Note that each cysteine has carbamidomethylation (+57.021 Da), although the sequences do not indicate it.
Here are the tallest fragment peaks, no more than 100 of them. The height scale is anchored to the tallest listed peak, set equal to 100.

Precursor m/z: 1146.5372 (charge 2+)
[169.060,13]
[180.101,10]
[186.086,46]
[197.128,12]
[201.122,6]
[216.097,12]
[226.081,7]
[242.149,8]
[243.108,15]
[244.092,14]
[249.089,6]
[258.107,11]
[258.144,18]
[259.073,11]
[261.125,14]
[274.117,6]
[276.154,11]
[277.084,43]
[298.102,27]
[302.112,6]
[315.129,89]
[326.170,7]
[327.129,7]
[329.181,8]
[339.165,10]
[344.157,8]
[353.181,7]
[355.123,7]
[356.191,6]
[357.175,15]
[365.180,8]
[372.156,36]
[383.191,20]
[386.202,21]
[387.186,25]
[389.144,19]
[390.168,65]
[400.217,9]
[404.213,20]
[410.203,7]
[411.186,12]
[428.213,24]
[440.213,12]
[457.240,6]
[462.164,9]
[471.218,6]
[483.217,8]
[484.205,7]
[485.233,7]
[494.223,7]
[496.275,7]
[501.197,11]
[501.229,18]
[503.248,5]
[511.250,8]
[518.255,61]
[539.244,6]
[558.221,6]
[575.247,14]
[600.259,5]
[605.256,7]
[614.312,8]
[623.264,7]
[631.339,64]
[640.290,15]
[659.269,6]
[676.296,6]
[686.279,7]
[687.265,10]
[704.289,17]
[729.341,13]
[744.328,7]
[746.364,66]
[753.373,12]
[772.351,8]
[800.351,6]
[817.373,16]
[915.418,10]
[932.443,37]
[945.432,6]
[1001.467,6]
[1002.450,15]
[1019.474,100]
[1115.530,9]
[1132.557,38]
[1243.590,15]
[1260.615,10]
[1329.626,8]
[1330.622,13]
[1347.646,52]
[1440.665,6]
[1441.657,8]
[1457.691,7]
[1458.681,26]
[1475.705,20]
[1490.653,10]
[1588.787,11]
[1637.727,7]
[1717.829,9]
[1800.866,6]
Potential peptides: {"ANEIM(+15.99)ELQSQISWDLNQEK": "99%"}
Modified residues: oxidation on M5; Elemental formula: C97H154N26O36S; Theoretical neutral mass: 2291.0740 Da; Bonds covered: 16 of 18; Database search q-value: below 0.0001; Source protein: Ribosomal protein uS12 methylthiotransferase RimO (rimO, A5FA30); Position in protein: 355-373; Protein's organism: Flavobacterium johnsoniae; Stretches of unproven order: A1-N2, E18-K19
Identified fragments:
276.15 y2
404.21 y3
518.26 y4
631.34 y5
746.36 y6
932.44 y7
1019.47 y8
1132.56 y9
1260.62 y10
1347.65 y11
1475.71 y12
1588.79 y13
1717.83 y14
186.09 b2
315.13 b3
428.21 b4
575.25 b5
704.29 b6
817.37 b7
945.43 b8
258.14 y2-H2O
386.20 y3-H2O
387.19 y3-NH3
501.23 y4-NH3
614.31 y5-NH3
729.34 y6-NH3
915.42 y7-NH3
1001.47 y8-H2O
1002.45 y8-NH3
1115.53 y9-NH3
1243.59 y10-NH3
1329.63 y11-H2O
1330.62 y11-NH3
1457.69 y12-H2O
1458.68 y12-NH3
1800.87 y15-CH4SO
169.06 b2-NH3
298.10 b3-NH3
410.20 b4-H2O
411.19 b4-NH3
511.25 b5-CH4SO
558.22 b5-NH3
640.29 b6-CH4SO
686.28 b6-H2O
687.27 b6-NH3
753.37 b7-CH4SO
800.35 b7-NH3
400.22 a4
676.30 a6
201.12 int(IS)
216.10 int(QS)
226.08 int(NE-H2O)
242.15 int(LQ)
243.11 int(NQ)
244.09 int(NE)
249.09 int(M(+15.99)E-CO)
258.11 int(QE)
259.07 int(M(+15.99)E-H2O)
261.13 int(IM(+15.99))
274.12 int(SW)
277.08 int(M(+15.99)E)
302.11 int(WD)
329.18 int(LQS)
339.17 int(NEI-H2O)
344.16 int(QSQ)
356.19 int(LNQ)
357.18 int(NEI)
372.16 int(EIM(+15.99)-H2O)
389.14 int(SWD)
390.17 int(EIM(+15.99))
457.24 int(LQSQ)
471.22 int(DLNQ)
485.23 int(LNQE)
503.25 int(IM(+15.99)EL)

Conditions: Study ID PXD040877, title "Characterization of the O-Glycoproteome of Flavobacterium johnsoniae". Sample organism: Flavobacterium johnsoniae UW101. Sample details: strain: UW101; material: soluble fraction; extract: SDS-PAGE gel bands, trypsin digest. Proteins were subjected to digestion with trypsin. MS used: Orbitrap Fusion Lumos.